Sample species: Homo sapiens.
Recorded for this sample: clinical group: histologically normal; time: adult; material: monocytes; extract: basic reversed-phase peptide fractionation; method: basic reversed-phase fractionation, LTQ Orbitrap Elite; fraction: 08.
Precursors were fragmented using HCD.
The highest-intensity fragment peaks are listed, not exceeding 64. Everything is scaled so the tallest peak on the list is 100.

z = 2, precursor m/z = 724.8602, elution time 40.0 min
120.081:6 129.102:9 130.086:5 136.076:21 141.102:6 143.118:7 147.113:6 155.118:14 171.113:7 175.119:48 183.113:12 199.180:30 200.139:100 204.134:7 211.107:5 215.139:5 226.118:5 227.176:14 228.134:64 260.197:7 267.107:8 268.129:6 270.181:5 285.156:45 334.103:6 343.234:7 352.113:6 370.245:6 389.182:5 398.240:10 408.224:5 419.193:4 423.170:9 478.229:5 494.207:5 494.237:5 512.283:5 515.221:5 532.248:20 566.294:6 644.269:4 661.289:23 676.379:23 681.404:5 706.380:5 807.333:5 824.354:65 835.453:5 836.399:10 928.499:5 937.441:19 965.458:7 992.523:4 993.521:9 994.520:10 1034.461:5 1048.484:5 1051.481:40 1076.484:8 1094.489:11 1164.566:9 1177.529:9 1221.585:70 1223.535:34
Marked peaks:
175.12 → y1 +R
532.25 → y4 +QND
661.29 → y5 +E
824.35 → y6 +Y
937.44 → y7 +I
1051.48 → y8 +N
1164.57 → y9 +L
1221.59 → y10 +G
228.13 → b2 +[+43.0058]-AL
285.16 → b3 +G
398.24 → b4 +L
512.28 → b5 +N
515.22 → y4-NH3
644.27 → y5-NH3
807.33 → y6-NH3
1034.46 → y8-NH3
200.14 → a2
370.25 → a4
143.12 → internal LG-CO
171.11 → internal LG
136.08 → imm. Y
Rank 1: [+43.0058]-ALGLNIYEQNDR
Reliability: very high, 99%
Molecular formula: C61H97N19O22
Monoisotopic mass: 1447.7056 Da
Intensity explained: 62%
Cleavages seen: 8 of 11
Protein: Moesin (MSN, P26038)
Location: 222-233
Organism: Homo sapiens
Order not fixed by the main ion series: A1-L2, Q9-D11